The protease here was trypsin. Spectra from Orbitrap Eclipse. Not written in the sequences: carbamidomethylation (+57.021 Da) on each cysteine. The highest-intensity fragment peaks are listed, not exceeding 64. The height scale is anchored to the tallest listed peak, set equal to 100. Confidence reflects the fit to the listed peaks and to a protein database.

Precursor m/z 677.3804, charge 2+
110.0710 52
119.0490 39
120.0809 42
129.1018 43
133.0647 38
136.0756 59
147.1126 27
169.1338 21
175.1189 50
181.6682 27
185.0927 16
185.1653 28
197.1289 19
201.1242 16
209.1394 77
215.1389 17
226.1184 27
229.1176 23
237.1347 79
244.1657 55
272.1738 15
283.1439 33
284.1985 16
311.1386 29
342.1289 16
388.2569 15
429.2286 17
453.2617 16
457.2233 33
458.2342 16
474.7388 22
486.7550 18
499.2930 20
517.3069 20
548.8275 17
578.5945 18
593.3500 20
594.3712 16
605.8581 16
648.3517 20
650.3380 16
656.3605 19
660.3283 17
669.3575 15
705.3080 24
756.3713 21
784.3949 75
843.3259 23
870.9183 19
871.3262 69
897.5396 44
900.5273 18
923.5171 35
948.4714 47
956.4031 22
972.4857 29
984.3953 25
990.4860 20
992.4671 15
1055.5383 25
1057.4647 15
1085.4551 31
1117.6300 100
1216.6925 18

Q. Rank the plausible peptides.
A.
1. HVGYPVALEGALK, probability 0.99

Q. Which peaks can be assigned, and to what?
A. immonium H at 110.0710; y1-H2O at 129.1018; immonium Y at 136.0756; y1 at 147.1126; a2 at 209.1394; b2 at 237.1347; internal VAL at 284.1985; y4 at 388.2569; a4 at 429.2286; b4 at 457.2233; y5-H2O at 499.2930; y5 at 517.3069; y9 at 897.5396; y11 at 1117.6300; y12 at 1216.6925

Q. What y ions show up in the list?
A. y1, y4, y5, y9, y11 and y12.

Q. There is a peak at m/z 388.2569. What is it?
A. You are looking at y4 at m/z 388.2569, which corresponds to the last 4 residues (GALK), charge 1+.

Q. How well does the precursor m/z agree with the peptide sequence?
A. Computed m/z 677.3799, giving +0.7 ppm error.